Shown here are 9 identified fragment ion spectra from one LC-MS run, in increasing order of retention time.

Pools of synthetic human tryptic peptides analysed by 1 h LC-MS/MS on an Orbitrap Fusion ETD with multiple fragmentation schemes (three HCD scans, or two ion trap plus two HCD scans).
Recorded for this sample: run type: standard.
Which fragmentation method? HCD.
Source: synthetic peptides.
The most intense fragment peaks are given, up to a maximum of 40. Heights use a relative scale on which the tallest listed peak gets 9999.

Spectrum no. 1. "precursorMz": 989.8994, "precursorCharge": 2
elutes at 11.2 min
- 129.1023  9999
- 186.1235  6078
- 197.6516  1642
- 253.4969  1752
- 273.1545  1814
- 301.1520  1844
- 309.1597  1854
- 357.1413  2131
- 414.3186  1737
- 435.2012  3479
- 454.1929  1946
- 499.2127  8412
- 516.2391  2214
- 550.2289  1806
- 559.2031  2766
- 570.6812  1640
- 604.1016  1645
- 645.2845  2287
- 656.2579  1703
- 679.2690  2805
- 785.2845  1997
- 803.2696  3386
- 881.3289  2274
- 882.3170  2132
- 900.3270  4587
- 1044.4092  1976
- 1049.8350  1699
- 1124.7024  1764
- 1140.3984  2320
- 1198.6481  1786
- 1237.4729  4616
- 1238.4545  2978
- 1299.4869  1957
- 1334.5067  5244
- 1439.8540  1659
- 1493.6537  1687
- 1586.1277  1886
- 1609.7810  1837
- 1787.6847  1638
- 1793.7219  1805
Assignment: ESGKDQPPGSDSDEDC[+57.0215]QK
Estimated probability: 90%
Lower-ranked matches: none
Calculated mass: 1977.7858 Da
Backbone bonds with an ion: 7 of 17
Assignments: 129.1023 = y1-H2O | 499.2127 = b5-H2O | 1334.5067 = y12 | 1237.4729 = y11 | 435.2012 = y3 | 679.2690 = y5 | 1140.3984 = y10 | 645.2845 = b6 | 881.3289 = y7 | 357.1413 = PGSD internal | 454.1929 = PPGSD internal | 301.1520 = GKD internal | 273.1545 = SGK internal | 550.2289 = y4

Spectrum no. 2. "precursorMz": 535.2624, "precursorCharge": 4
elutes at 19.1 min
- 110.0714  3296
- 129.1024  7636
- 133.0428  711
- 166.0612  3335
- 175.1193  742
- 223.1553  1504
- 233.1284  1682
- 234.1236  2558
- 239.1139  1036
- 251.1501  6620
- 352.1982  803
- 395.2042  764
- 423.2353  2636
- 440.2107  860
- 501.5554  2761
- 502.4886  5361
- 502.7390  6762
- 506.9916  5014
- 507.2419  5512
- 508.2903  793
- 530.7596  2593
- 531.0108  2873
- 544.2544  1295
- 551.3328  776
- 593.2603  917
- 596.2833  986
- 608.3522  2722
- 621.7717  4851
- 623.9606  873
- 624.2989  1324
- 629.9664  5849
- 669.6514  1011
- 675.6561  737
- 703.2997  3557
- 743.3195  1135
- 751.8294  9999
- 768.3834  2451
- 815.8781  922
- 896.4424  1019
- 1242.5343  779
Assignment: IHTGVKPYGC[+57.0215]EQC[+57.0215]GKTFR
Estimated probability: 99%
Lower-ranked matches: none
Calculated mass: 2137.0197 Da
Backbone bonds with an ion: 14 of 17
Assignments: 751.8294 = y12²⁺ | 251.1501 = b2 | 629.9664 = y16³⁺ | 507.2419 = y17⁴⁺ isotope | 506.9916 = y17⁴⁺ | 621.7717 = y10²⁺ | 703.2997 = y11²⁺ | 110.0714 = immonium H | 531.0108 = parent-NH3⁴⁺ | 501.5554 = y12³⁺ | 608.3522 = y5 | 423.2353 = y3 | 530.7596 = parent-H2O⁴⁺ | 768.3834 = y6 | 223.1553 = a2 | 544.2544 = y13³⁺ | 743.3195 = y12-NH3²⁺ | 239.1139 = HT internal | 896.4424 = y7 | 596.2833 = y15³⁺ | 815.8781 = y13²⁺ | 593.2603 = y9²⁺ | 440.2107 = y7-NH3²⁺ | 352.1982 = b3 | 508.2903 = b5 | 1242.5343 = y10 | 551.3328 = y4 | 395.2042 = HTGV internal | 175.1193 = y1 | 675.6561 = y17³⁺ | 133.0428 = immonium C(cam)

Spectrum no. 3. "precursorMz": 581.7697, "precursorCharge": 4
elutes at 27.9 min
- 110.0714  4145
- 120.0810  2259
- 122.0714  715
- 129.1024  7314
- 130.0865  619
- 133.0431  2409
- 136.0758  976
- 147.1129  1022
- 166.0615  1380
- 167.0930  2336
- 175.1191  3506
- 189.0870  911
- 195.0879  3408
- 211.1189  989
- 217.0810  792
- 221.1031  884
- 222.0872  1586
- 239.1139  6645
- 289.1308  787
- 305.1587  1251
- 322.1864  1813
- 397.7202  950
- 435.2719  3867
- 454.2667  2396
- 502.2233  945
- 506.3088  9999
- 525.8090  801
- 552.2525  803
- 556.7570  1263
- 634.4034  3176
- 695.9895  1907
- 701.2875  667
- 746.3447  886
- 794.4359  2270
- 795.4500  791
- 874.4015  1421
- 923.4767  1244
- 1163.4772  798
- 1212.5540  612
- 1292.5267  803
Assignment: THSEERPFQC[+57.0215]EEC[+57.0215]KALFR
Estimated probability: 99%
Lower-ranked matches: none
Calculated mass: 2323.0474 Da
Backbone bonds with an ion: 9 of 17
Assignments: 506.3088 = y4 | 239.1139 = b2 | 110.0714 = immonium H | 435.2719 = y3 | 175.1191 = y1 | 634.4034 = y5 | 133.0431 = immonium C(cam) | 794.4359 = y6 | 120.0810 = immonium F | 695.9895 = y16³⁺ | 322.1864 = y2 | 556.7570 = b9²⁺ | 305.1587 = y2-NH3 | 923.4767 = y7 | 211.1189 = a2 | 397.7202 = y6²⁺ | 502.2233 = SEER internal | 189.0870 = SE-CO internal | 221.1031 = b2-H2O | 217.0810 = SE internal | 289.1308 = C[+57.0215]K internal | 1212.5540 = y9

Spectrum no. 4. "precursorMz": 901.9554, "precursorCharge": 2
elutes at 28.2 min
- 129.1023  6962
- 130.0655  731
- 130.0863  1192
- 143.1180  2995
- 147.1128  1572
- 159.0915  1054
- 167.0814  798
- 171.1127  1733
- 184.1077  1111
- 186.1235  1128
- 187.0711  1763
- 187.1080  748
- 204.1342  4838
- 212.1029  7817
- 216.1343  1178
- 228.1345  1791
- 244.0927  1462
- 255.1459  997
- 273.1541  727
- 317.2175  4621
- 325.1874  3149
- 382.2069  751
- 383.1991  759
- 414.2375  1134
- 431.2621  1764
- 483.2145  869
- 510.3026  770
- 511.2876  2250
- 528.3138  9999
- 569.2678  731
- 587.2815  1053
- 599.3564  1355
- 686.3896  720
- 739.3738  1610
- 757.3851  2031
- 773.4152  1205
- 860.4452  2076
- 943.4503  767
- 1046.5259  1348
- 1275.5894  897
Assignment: GLGEGSKQWSSSAPNLGK
Estimated probability: 99%
Lower-ranked matches: none
Calculated mass: 1801.8959 Da
Backbone bonds with an ion: 12 of 17
Assignments: 528.3138 = y5 | 212.1029 = PN internal | 129.1023 = y1-H2O | 204.1342 = y2 | 317.2175 = y3 | 325.1874 = PNL internal | 143.1180 = a2 | 511.2876 = y5-NH3 | 860.4452 = y9 | 757.3851 = b8 | 228.1345 = b3 | 431.2621 = y4 | 187.0711 = GE internal | 171.1127 = b2 | 739.3738 = b8-H2O | 147.1128 = y1 | 244.0927 = GEG internal | 599.3564 = y6 | 1046.5259 = y10 | 773.4152 = y8 | 130.0863 = y1-NH3 | 216.1343 = SK internal | 414.2375 = y4-NH3 | 186.1235 = y2-H2O | 184.1077 = PN-CO internal | 159.0915 = immonium W | 255.1459 = GSK-H2O internal | 1275.5894 = b13 | 483.2145 = b6-H2O | 943.4503 = b9 | 382.2069 = PNLG internal | 187.1080 = y2-NH3 | 273.1541 = GSK internal | 686.3896 = y7

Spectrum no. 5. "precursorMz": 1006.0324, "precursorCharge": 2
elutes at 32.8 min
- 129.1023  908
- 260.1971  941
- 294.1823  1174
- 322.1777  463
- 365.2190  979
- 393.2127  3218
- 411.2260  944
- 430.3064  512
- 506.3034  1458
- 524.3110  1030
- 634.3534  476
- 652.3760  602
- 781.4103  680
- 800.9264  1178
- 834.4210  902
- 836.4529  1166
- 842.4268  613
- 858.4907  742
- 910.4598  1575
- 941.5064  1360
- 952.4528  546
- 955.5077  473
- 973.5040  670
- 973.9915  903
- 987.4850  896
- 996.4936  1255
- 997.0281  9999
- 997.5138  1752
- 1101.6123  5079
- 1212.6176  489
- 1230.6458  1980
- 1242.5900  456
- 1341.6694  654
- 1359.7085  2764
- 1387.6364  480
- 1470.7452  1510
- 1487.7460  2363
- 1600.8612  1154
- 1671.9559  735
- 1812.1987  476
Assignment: EPLALQEEPSTEKEAVLK
Estimated probability: 99%
Lower-ranked matches: none
Calculated mass: 2010.0521 Da
Backbone bonds with an ion: 9 of 17
Assignments: 997.0281 = parent-H2O²⁺ | 1101.6123 = y10 | 393.2127 = b4-H2O | 1359.7085 = y12 | 1487.7460 = y13 | 1230.6458 = y11 | 997.5138 = parent-NH3²⁺ | 910.4598 = b8 | 1470.7452 = y13-NH3 | 506.3034 = b5-H2O | 941.5064 = y17²⁺ | 800.9264 = y14²⁺ | 836.4529 = y15²⁺ | 1600.8612 = y14 | 524.3110 = b5 | 411.2260 = b4 | 260.1971 = y2 | 129.1023 = y1-H2O | 781.4103 = b7 | 1341.6694 = y12-H2O | 652.3760 = b6 | 430.3064 = y4 | 634.3534 = b6-H2O | 322.1777 = b3-H2O

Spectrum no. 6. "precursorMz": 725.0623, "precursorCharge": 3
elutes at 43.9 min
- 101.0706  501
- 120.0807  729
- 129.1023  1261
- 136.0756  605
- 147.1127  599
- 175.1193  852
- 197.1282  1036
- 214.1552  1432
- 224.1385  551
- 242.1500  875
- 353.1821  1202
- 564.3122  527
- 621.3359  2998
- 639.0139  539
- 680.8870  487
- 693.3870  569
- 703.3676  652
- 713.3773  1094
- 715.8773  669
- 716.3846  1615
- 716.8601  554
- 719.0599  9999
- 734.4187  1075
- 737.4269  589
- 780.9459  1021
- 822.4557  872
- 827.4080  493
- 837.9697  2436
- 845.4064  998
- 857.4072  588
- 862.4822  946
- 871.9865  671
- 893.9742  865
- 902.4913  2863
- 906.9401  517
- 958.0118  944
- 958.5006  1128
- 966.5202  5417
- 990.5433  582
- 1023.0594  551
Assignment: QLQENSLRLTQQIGFLER
Estimated probability: 99%
Lower-ranked matches: none
Calculated mass: 2172.1651 Da
Backbone bonds with an ion: 13 of 17
Assignments: 719.0599 = parent-H2O³⁺ | 966.5202 = y16²⁺ | 621.3359 = y5 | 902.4913 = y15²⁺ | 837.9697 = y14²⁺ | 214.1552 = a2 | 353.1821 = b3-NH3 | 734.4187 = y6 | 780.9459 = y13²⁺ | 862.4822 = y7 | 958.0118 = y16-NH3²⁺ | 242.1500 = b2 | 893.9742 = y15-NH3²⁺ | 175.1193 = y1 | 120.0807 = immonium F | 737.4269 = y12²⁺ | 990.5433 = y8 | 1023.0594 = y17²⁺ | 224.1385 = b2-H2O | 564.3122 = y4 | 101.0706 = a1 | 680.8870 = y11²⁺

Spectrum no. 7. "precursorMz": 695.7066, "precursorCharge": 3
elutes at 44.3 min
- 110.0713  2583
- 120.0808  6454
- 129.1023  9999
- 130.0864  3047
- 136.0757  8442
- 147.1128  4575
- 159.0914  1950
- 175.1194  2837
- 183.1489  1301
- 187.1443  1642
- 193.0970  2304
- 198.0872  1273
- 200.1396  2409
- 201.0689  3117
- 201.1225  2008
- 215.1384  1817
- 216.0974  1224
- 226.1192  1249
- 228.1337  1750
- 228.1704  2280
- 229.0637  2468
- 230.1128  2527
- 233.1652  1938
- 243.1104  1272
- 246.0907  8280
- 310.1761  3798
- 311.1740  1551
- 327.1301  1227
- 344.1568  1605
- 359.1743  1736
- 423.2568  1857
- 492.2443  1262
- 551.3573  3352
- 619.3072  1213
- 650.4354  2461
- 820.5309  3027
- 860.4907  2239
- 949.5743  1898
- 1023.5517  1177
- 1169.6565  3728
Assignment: MNLTQNTLGYEGIVKLYK
Estimated probability: 99%
Lower-ranked matches: none
Calculated mass: 2084.0976 Da
Backbone bonds with an ion: 9 of 17
Assignments: 129.1023 = y1-H2O | 136.0757 = immonium Y | 246.0907 = b2 | 147.1128 = y1 | 310.1761 = y2 | 1169.6565 = y10 | 551.3573 = y4 | 130.0864 = y1-NH3 | 820.5309 = y7 | 230.1128 = TQ internal | 229.0637 = b2-NH3 | 200.1396 = NL-CO internal | 228.1704 = VK internal | 949.5743 = y8 | 423.2568 = y3 | 215.1384 = LT internal | 228.1337 = NL internal | 359.1743 = b3 | 187.1443 = LT-CO internal | 344.1568 = TQN internal | 198.0872 = NT-H2O internal | 243.1104 = QN internal | 216.0974 = NT internal

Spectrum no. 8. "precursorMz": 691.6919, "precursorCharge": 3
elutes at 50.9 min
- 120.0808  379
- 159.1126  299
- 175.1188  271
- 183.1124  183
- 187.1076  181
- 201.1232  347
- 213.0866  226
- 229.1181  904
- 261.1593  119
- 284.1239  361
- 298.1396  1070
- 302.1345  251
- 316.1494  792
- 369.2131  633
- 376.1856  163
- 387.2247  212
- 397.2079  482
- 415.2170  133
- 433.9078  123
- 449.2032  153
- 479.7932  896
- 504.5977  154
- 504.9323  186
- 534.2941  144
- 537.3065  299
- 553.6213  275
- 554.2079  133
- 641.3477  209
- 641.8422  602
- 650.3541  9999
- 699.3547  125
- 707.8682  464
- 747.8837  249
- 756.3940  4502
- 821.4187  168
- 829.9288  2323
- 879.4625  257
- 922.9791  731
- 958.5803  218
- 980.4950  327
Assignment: LDSVFPDPEDLLNSRSLR
Estimated probability: 99%
Lower-ranked matches: none
Calculated mass: 2072.0538 Da
Backbone bonds with an ion: 10 of 17
Assignments: 650.3541 = y11²⁺ | 756.3940 = y13²⁺ | 829.9288 = y14²⁺ | 298.1396 = b3-H2O | 229.1181 = b2 | 479.7932 = y8²⁺ | 316.1494 = b3 | 922.9791 = y16²⁺ | 641.8422 = y11-NH3²⁺ | 397.2079 = b4-H2O | 707.8682 = y12²⁺ | 120.0808 = immonium F | 284.1239 = DSV-H2O internal | 201.1232 = a2 | 980.4950 = y17²⁺ | 159.1126 = SV-CO internal | 537.3065 = y9²⁺ | 175.1188 = y1 | 879.4625 = y15²⁺ | 302.1345 = DSV internal | 747.8837 = y13-NH3²⁺ | 213.0866 = PD internal | 958.5803 = y8 | 387.2247 = a4 | 641.3477 = y11-H2O²⁺ | 187.1076 = SV internal | 821.4187 = y14-NH3²⁺ | 449.2032 = DSVF internal | 554.2079 = PDPED internal | 415.2170 = b4 | 699.3547 = y12-NH3²⁺

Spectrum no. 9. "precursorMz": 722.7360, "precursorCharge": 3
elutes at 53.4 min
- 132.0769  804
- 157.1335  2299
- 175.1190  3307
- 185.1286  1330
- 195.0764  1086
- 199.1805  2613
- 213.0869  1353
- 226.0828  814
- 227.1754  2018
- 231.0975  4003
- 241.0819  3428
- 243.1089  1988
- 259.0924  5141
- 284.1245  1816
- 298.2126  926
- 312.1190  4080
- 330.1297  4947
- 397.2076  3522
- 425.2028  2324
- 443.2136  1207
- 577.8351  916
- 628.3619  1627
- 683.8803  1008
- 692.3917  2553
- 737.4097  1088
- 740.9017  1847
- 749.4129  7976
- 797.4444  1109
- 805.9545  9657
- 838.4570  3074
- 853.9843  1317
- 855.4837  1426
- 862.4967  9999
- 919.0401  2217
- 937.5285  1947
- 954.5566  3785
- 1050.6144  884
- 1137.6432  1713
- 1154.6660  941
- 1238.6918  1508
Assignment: EEAILLNQTSLVTYFRLR
Estimated probability: 99%
Lower-ranked matches: none
Calculated mass: 2165.1845 Da
Backbone bonds with an ion: 11 of 17
Assignments: 862.4967 = y14²⁺ | 805.9545 = y13²⁺ | 749.4129 = y12²⁺ | 259.0924 = b2 | 330.1297 = b3 | 312.1190 = b3-H2O | 231.0975 = a2 | 954.5566 = y7 | 241.0819 = b2-H2O | 175.1190 = y1 | 838.4570 = y6-NH3 | 199.1805 = IL-CO internal | 692.3917 = y11²⁺ | 425.2028 = b4-H2O | 157.1335 = AI-CO internal | 919.0401 = y15²⁺ | 227.1754 = IL internal | 243.1089 = NQ internal | 937.5285 = y7-NH3 | 740.9017 = y12-NH3²⁺ | 1137.6432 = y9-NH3 | 628.3619 = y10²⁺ | 1238.6918 = y10-NH3 | 855.4837 = y6 | 185.1286 = AI internal | 853.9843 = y14-NH3²⁺ | 443.2136 = b4 | 797.4444 = y13-NH3²⁺ | 737.4097 = y5-NH3 | 683.8803 = y11-NH3²⁺ | 1154.6660 = y9 | 298.2126 = AIL internal | 577.8351 = y9²⁺ | 1050.6144 = y8-NH3